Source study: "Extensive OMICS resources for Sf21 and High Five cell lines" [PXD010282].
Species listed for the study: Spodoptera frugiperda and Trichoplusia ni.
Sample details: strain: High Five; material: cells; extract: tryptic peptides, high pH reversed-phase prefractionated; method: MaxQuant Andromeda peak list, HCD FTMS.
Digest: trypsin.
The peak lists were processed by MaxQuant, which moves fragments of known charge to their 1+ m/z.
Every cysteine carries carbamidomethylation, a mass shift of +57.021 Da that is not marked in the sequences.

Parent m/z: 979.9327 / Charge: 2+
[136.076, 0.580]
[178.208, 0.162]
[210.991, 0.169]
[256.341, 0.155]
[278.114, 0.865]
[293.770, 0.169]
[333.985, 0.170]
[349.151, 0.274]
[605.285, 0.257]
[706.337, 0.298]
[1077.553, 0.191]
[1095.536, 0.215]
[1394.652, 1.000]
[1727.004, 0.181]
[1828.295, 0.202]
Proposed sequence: YNAESPSDFELTNENTK
Probability: 0.90
Calculated mass: 1957.8541 Da; Error: -1.7 ppm; Intensity explained: 71%; Bonds covered: 6 of 16; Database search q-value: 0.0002; Protein: Uncharacterized protein LOC113497314 isoform X1 (LOC113497314, A0A7E5VWB1); Protein positions: 172-188; Protein's organism: Trichoplusia ni
Matched peaks: 136.076 imm(Y); 278.114 b2+; 349.151 b3+; 605.285 y5+; 706.337 y6+; 1095.536 y9+; 1394.652 y12+